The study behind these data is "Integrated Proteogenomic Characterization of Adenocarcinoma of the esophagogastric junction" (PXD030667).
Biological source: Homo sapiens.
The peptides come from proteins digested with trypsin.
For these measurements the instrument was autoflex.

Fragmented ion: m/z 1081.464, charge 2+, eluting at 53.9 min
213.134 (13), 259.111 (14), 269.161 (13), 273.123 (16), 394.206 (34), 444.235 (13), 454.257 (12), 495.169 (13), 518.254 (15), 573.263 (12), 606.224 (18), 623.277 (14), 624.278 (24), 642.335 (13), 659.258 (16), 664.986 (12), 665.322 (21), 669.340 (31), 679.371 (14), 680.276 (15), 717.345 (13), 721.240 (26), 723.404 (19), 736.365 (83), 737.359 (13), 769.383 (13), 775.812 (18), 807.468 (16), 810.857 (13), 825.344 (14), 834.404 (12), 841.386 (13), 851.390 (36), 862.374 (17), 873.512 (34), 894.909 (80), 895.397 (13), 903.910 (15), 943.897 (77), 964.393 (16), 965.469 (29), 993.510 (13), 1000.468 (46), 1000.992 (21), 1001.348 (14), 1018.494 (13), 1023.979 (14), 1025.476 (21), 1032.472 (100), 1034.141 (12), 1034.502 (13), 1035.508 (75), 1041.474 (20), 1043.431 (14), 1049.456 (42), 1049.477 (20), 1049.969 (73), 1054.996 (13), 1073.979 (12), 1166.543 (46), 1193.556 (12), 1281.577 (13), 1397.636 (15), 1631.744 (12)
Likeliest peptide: M(+15.99)KPAGS(+79.97)VNDMALDAFDLDR [near certain, 99%]
Modified residues: oxidation on M1 and phosphorylation on S6; Intensity explained: 43%; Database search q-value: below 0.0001; Species: Homo sapiens; Precursor neutral mass: 2160.913 Da; Residues whose order the peaks leave open: M1-K2, P3-A4, G5-N8, A11-L12, D16-R19
Fragment assignments: y4 (518.254); y5 (665.322); y6 (736.365); y7 (851.390); y9 (1035.508); y10 (1166.543); y11 (1281.577); y17++ (943.897); b4 (444.235); y2-NH3 (273.123); y9-NH3 (1018.494); y15-H3PO4++ (810.857); y17-H3PO4++ (894.909); b2-NH3 (259.111); b7-H3PO4 (669.340); precursor-H3PO4++ (1032.472); int. PAGS(+79.97)VN (606.224)